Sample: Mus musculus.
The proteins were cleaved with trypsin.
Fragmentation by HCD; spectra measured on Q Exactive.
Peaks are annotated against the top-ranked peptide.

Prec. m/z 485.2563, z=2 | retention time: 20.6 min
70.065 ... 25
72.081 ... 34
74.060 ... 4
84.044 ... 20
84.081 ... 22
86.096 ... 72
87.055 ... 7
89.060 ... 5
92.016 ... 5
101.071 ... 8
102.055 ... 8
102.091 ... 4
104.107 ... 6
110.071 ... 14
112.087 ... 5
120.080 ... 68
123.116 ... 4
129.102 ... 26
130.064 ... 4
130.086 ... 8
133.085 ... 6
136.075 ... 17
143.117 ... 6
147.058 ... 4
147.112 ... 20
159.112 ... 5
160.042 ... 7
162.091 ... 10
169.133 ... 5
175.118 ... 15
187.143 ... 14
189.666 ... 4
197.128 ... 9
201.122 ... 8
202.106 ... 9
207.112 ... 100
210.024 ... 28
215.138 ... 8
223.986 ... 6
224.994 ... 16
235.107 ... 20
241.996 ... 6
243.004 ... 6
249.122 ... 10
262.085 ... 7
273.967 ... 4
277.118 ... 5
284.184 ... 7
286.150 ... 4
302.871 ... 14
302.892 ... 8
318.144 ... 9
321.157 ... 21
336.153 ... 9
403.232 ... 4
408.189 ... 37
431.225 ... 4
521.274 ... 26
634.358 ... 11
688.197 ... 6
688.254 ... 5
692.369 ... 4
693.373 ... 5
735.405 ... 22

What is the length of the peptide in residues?
8 amino acid residues.

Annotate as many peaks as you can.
{"y1 +K": 147.11, "y2 +C[Propionamide]": 321.16, "y3 +S": 408.19, "y4 +I": 521.27, "y5 +L": 634.36, "y6 +T": 735.41, "b2 +SF": 235.11, "b3 +T": 336.15, "y1-H2O": 129.10, "y1-NH3": 130.09, "b3-H2O": 318.14, "b4-H2O": 431.23, "a2": 207.11, "internal TL-CO": 187.14, "internal TL-H2O": 197.13, "internal IS": 201.12, "internal TL": 215.14, "internal FT": 249.12, "internal SC[Propionamide]": 262.09, "imm T": 74.06, "imm K-NH3": 84.08, "imm L/I": 86.10, "imm F": 120.08}

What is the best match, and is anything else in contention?
  SFTLISC[Propionamide]K: 0.90

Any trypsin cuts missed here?
Zero.